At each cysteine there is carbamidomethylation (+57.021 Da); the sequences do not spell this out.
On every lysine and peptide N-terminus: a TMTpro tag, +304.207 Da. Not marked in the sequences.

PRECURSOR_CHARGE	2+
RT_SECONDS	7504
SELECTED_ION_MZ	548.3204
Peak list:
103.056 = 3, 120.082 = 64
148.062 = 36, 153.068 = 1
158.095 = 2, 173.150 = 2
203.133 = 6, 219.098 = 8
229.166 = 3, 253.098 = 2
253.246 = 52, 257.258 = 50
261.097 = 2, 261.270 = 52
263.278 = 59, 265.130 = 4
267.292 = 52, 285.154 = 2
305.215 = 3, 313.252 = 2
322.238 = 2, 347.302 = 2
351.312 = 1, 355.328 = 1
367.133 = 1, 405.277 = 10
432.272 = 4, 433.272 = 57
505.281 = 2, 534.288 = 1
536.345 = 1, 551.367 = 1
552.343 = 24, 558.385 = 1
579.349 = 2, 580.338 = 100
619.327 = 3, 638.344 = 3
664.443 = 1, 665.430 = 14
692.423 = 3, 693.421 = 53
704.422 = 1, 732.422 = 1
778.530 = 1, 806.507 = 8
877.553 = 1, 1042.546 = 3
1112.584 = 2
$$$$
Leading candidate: QFLLAAE
Estimated probability: 0.95
Close rivals: nothing close
Molecular formula: C45[13C]7H83N9[15N]2O14; Theoretical neutral mass: 1094.6297 Da; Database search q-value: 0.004
Annotation:
580.338 → b2
120.082 → imm F
433.272 → b1
693.421 → b3
148.062 → y1
552.343 → a2
665.430 → a3
405.277 → a1
806.507 → b4
219.098 → y2
305.215 → cleaved tag
877.553 → b5

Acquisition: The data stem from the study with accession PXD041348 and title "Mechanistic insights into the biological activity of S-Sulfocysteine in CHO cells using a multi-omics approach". The sample was prepared from Cricetulus griseus. Conditions of this sample: run type: fraction series; strain: CHO-K1 GS; material: cells; extract: tryptic peptides, high pH reversed-phase fraction; fraction: fraction 3. Protease for the digest: trypsin. The experiment used timsTOF Pro as its mass spectrometer.